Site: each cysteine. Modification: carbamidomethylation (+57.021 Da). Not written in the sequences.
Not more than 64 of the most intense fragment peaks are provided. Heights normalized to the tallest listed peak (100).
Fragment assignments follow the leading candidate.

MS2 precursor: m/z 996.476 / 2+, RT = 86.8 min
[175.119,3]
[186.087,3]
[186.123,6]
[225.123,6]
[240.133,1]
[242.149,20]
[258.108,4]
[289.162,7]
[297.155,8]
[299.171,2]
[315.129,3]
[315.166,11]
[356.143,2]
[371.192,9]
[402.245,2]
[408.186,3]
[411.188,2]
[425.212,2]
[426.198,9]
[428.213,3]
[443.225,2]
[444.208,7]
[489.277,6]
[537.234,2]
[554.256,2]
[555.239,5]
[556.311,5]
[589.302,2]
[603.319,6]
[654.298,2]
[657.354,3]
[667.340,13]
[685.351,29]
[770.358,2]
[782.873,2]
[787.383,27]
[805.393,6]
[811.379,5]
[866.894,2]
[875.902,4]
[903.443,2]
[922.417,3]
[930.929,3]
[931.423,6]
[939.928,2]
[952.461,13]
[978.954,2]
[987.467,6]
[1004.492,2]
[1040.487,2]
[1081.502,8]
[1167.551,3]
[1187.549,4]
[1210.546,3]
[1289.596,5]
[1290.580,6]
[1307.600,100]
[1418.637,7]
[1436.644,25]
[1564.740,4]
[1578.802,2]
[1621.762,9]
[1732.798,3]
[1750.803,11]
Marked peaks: 175.12 [y1] | 289.16 [y3] | 402.25 [y4] | 489.28 [y5] | 603.32 [y6] | 805.39 [y7] | 952.46 [y8] | 1081.50 [y9] | 1210.55 [y10] | 1307.60 [y11] | 654.30 [y11^2] | 1436.64 [y12] | 1564.74 [y13] | 782.87 [y13^2] | 1621.76 [y14] | 811.38 [y14^2] | 1750.80 [y15] | 875.90 [y15^2] | 939.93 [y16^2] | 242.15 [b2] | 371.19 [b3] | 428.21 [b4] | 556.31 [b5] | 685.35 [b6] | 1040.49 [b9] | 1187.55 [b10] | 787.38 [y7-H2O] | 1289.60 [y11-H2O] | 1290.58 [y11-NH3] | 1418.64 [y12-H2O] | 1732.80 [y15-H2O] | 866.89 [y15-H2O^2] | 930.93 [y16-H2O^2] | 931.42 [y16-NH3^2] | 225.12 [b2-NH3] | 411.19 [b4-NH3] | 667.34 [b6-H2O] | 657.35 [a6] | 987.47 [p-H2O^2] | 186.12 [internal-GK] | 258.11 [internal-QE] | 297.16 [internal-EGK-H2O] | 315.13 [internal-QEG] | 315.17 [internal-EGK] | 356.14 [internal-EPE] | 443.23 [internal-QEGK] | 444.21 [internal-EGKE]
Proposed peptides: {"IQEGKEPEEFW[Oxidation]NSLGGR": "90%"}
Molecular formula: C87H130N24O30; Bonds covered: 15 of 16

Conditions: The sample was prepared from Mus musculus. Sample conditions: strain: Pkd1 flox/flox; Pax8rtTA; TetOCre; material: primary kidney cell culture; extract: anti-Anks3 immunoprecipitate, 75 kDa gel band. Digestion: trypsin. The measurements were made on Q Exactive Plus.